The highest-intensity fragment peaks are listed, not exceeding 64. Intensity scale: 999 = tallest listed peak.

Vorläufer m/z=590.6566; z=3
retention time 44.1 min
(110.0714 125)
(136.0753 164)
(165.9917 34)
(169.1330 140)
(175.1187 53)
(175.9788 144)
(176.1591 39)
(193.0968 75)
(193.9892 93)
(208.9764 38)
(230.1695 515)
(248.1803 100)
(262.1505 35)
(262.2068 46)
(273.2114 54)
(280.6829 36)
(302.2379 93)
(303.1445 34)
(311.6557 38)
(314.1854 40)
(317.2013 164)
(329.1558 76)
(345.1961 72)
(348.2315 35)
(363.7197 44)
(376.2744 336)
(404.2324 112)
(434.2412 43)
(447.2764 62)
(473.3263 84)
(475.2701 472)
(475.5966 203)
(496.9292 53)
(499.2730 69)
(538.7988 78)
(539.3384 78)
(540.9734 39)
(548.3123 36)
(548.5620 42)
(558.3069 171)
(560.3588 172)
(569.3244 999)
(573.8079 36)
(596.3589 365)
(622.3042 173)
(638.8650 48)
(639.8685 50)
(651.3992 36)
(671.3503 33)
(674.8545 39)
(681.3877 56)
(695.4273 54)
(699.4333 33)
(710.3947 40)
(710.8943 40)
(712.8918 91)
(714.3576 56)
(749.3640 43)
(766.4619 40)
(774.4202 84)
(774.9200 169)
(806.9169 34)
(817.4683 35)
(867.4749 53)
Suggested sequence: (tmt)-DM(ox)AQSIYRPSK(tmt)
Est. probability: 0.90
Theoretical neutral mass: 1768.9548 Da; Error: -3.8 ppm; Intensity explained: 38%; Bond coverage: 4 of 10; Species: Mus musculus; Neutral mass: 1768.948 Da
Matched peaks: 136.0753 -> imm(Y), 230.1695 -> tag ion, 280.6829 -> y3++, 317.2013 -> a1, 345.1961 -> b1, 376.2744 -> y1, 499.2730 -> b3-CH4SO, 560.3588 -> y3, 569.3244 -> precursor-CH4SO+++, 639.8685 -> y9++, 699.4333 -> y4-NH3, 714.3576 -> b5-CH4SO

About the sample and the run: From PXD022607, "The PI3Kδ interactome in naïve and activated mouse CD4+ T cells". The sample comes from Mus musculus. Sample details: material: CD4+ T cell blasts; extract: streptavidin affinity purification; mixed: p110δ-AviTag vs control pull-down, unstimulated vs TCR-stimulated. Enzymatic digestion was performed using trypsin. Tandem mass spectra were obtained on Q Exactive Plus by means of HCD fragmentation.